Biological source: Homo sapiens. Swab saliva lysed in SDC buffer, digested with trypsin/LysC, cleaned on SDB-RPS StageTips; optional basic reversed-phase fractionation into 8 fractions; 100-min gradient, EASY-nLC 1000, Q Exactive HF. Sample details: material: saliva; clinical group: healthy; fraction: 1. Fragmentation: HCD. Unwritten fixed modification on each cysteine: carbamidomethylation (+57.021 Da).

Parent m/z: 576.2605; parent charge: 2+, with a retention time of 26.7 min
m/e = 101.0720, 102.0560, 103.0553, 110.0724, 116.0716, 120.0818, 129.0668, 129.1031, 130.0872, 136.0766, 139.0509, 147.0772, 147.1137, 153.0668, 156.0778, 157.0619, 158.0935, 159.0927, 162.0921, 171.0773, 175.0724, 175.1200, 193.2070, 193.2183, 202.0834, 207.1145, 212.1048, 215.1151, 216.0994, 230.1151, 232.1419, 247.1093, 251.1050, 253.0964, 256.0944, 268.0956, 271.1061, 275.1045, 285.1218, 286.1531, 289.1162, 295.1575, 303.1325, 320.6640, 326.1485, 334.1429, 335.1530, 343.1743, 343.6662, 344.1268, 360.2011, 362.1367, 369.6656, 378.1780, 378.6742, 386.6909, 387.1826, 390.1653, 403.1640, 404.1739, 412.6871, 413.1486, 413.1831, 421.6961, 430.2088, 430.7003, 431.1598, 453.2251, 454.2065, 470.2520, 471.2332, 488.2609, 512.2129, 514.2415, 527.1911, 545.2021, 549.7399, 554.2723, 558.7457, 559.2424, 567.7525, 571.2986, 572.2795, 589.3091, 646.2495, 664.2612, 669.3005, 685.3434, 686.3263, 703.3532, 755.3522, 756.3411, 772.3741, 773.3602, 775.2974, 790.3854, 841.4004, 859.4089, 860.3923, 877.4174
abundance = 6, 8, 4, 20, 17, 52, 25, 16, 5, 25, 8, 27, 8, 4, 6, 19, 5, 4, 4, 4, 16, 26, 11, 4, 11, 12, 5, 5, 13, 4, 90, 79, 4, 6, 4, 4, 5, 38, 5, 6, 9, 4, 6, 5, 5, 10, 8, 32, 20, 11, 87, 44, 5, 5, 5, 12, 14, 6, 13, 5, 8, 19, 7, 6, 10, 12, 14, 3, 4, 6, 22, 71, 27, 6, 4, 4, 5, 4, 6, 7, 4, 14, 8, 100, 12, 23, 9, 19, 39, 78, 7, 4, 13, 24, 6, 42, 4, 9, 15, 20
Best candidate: [Gln->pyro-Glu]-QYSSNTQQGR (99%)
Modifications: cyclisation to pyroglutamate on the N-terminus
Molecular formula: C46H70N16O19
Monoisotopic mass: 1150.5003 Da
Precursor mass error: +5.3 ppm
Bond coverage: 8 of 9
Measured neutral mass: 1150.506 Da
Stretches of unproven order: Q1-Y2
Peak annotations: 101.0720 = imm. Q; 136.0766 = imm. Y; 147.0772 = int(SS-CO); 157.0619 = int(SS-H2O); 158.0935 = y1-NH3; 175.0724 = int(SS); 175.1200 = y1; 202.0834 = int(SN); 212.1048 = int(TQ-H2O); 215.1151 = y2-NH3; 216.0994 = int(NT); 230.1151 = int(TQ); 232.1419 = y2; 247.1093 = a2; 251.1050 = int(YS); 271.1061 = int(SSN-H2O); 275.1045 = b2; 285.1218 = int(SNT-H2O); 286.1531 = y5-H2O^2; 289.1162 = int(SSN); 295.1575 = y5^2; 303.1325 = int(SNT); 334.1429 = a3; 343.1743 = y3-NH3; 343.6662 = y6-NH3^2; 344.1268 = b3-H2O; 360.2011 = y3; 362.1367 = b3; 386.6909 = y7-H2O^2; 387.1826 = y7-NH3^2; 390.1653 = int(SSNT); 430.2088 = y8-H2O^2; 430.7003 = y8-NH3^2; 431.1598 = b4-H2O; 470.2520 = y4-H2O; 471.2332 = y4-NH3; 488.2609 = y4; 545.2021 = b5-H2O; 567.7525 = parent-NH3^2; 571.2986 = y5-H2O; 572.2795 = y5-NH3; 589.3091 = y5; 646.2495 = b6-H2O; 664.2612 = b6; 685.3434 = y6-H2O; 686.3263 = y6-NH3; 703.3532 = y6; 772.3741 = y7-H2O; 773.3602 = y7-NH3; 775.2974 = b7-NH3; 790.3854 = y7; 859.4089 = y8-H2O; 860.3923 = y8-NH3; 877.4174 = y8